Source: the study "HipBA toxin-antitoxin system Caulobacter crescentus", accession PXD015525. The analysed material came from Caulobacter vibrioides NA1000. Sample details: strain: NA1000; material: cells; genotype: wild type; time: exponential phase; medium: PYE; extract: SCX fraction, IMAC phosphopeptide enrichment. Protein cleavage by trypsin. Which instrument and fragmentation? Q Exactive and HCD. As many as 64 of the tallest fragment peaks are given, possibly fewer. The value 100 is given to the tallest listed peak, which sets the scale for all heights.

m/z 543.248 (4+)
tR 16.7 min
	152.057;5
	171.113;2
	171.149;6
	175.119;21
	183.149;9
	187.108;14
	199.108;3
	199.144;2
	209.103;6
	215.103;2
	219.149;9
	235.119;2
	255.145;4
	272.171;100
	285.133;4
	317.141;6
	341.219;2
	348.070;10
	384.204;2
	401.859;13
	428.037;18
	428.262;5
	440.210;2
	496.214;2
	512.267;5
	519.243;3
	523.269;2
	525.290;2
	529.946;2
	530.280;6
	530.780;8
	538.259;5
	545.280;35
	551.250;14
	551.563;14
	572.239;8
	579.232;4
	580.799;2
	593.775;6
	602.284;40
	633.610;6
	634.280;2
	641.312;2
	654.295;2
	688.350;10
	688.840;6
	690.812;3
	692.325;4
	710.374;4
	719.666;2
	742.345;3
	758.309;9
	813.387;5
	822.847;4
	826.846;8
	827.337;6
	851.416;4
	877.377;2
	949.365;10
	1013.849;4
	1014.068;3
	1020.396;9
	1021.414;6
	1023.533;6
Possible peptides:
  VFHADATHAFDDDRANDPR (confidence 0.90)
Share of listed intensity explained: 31% | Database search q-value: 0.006 | Source protein: Dienelactone hydrolase-related protein (CCNA_00085, A0A0H3C4G2) | Taxon: Caulobacter vibrioides | Neutral mass: 2168.963 Da
Peak labels: y1+ 175.119; a2+ 219.149; y2-NH3+ 255.145; y2+ 272.171; b3+ 384.204; b8++ 440.210; b17+++ 633.610; b6+ 641.312; y6-H2O+ 710.374; b7+ 742.345; b15-NH3++ 826.846